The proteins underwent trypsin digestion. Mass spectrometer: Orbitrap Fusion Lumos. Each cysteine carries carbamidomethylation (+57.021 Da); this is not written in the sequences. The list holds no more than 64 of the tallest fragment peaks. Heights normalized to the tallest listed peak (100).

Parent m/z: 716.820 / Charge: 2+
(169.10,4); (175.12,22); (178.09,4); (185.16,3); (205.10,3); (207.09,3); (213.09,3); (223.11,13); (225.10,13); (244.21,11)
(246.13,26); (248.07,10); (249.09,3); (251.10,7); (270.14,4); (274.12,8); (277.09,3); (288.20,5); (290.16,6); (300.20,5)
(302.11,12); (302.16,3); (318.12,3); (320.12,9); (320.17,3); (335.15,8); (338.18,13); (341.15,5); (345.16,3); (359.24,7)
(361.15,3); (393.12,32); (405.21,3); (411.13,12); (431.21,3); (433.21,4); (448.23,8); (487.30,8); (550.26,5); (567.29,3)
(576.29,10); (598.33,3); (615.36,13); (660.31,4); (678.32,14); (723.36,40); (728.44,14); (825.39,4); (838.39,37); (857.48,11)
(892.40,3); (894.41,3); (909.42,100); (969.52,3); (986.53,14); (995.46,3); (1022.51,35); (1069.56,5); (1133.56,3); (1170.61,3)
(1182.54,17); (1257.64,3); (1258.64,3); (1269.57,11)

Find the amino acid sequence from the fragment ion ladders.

Precursor m/z 716.820 at 2+ works out to 1431.625 Da neutral mass.

y ions in order from the C-terminus, measured from water plus a proton (19.018):
y1 175.12: +156.10 = R
y2 335.15: +160.03 = C(+57.02)
y3 448.23: +113.08 = L/I
y4 576.29: +128.06 = Q
y5 723.36: +147.07 = F
y6 838.39: +115.03 = D
y7 909.42: +71.03 = A
y8 1022.51: +113.09 = L/I
y9 1182.54: +160.03 = C(+57.02)
y10 1269.57: +87.03 = S
The whole peptide (MH+) lies 163.06 above the last y ion, matching Y

Take a proton (1.007) as the start and read the b series from the N-terminus:
b2 251.10: +250.09 = a mass that would fit S + Y
b3 411.13: +160.03 = C(+57.02)

The spectrum is assigned to YSCIADFQLCR, calculated mass 1431.628 Da. Caveat: nothing in these steps tells L from I.

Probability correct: 0.99
Peak labels:
  175.12 y1
  335.15 y2
  448.23 y3
  576.29 y4
  723.36 y5
  838.39 y6
  909.42 y7
  1022.51 y8
  1182.54 y9
  1269.57 y10
  251.10 b2
  411.13 b3
  318.12 y2-NH3
  431.21 y3-NH3
  892.40 y7-NH3
  393.12 b3-H2O
  223.11 a2
  246.13 internal CI-CO
  248.07 internal SC
  274.12 internal CI
  345.16 internal CIA
  361.15 internal SCI
Further peaks fit a co-eluting peptide: HSIPDQFSTM[+15.9949]EELQQALR (3+, m/z 716.01): b2 225.10, y2 288.20, b3 338.18, y3 359.24, y4 487.30, b5 550.26, y5 615.36, b6 678.32, y6 728.44, b7 825.39, y7 857.48, y8 986.53, y9 1133.56